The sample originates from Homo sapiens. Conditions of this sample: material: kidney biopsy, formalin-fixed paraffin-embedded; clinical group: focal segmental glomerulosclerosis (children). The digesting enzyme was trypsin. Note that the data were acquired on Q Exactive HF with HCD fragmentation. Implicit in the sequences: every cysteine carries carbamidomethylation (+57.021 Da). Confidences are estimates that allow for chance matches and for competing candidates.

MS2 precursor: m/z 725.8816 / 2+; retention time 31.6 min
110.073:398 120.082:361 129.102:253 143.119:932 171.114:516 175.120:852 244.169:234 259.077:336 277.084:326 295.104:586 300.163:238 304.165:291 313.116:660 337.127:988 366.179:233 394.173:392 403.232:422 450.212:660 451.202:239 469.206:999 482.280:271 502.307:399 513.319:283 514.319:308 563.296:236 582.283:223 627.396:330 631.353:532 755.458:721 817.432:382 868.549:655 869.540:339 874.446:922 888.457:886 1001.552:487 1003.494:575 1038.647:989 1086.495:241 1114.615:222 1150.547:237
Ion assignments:
175.120	y1 +R
513.319	y4 +QPL
888.457	y7 +PYD
1001.552	y8 +L
1114.615	y9 +I
337.127	b4
450.212	b5 +I
563.296	b6 +L
582.283	b11++
110.073	immonium H
Candidate peptides: {"[Formyl]-GGGHILPYDQPLR": "moderate"}